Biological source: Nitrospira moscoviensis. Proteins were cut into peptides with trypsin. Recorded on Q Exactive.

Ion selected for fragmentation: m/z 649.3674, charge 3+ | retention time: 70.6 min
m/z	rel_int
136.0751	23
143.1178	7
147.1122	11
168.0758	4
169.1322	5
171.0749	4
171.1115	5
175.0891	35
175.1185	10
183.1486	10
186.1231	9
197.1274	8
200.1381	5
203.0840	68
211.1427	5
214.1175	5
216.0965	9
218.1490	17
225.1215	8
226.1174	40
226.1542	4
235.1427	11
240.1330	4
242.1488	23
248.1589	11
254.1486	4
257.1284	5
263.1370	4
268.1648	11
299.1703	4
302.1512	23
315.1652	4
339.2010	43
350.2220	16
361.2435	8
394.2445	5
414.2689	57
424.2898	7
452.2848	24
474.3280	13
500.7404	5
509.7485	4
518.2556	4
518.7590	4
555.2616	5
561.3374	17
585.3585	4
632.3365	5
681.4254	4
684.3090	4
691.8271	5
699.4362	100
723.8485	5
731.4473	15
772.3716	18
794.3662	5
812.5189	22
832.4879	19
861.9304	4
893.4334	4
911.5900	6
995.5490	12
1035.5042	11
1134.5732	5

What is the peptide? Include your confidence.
{"IQKFDTSTNVLPQLLTK": "99%"}

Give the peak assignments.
[(147.1122, "y1"), (248.1589, "y2"), (361.2435, "y3"), (474.3280, "y4"), (699.4362, "y6"), (350.2220, "y6(2+)"), (812.5189, "y7"), (911.5900, "y8"), (242.1488, "b2"), (632.3365, "b5"), (1035.5042, "b9"), (518.2556, "b9(2+)"), (1134.5732, "b10"), (585.3585, "y5-NH3"), (681.4254, "y6-H2O"), (225.1215, "b2-NH3"), (509.7485, "b9-NH3(2+)"), (315.1652, "internal-TNV"), (339.2010, "internal-LPQ"), (452.2848, "internal-LPQL"), (518.7590, "b9(2+) M+1")]
Likely co-fragmented peptide: MAVYTGIFPVAK (2+), giving b2 203.0840, y2 218.1490, b3 302.1512, y4 414.2689, y5 561.3374, y8 832.4879, y9 995.5490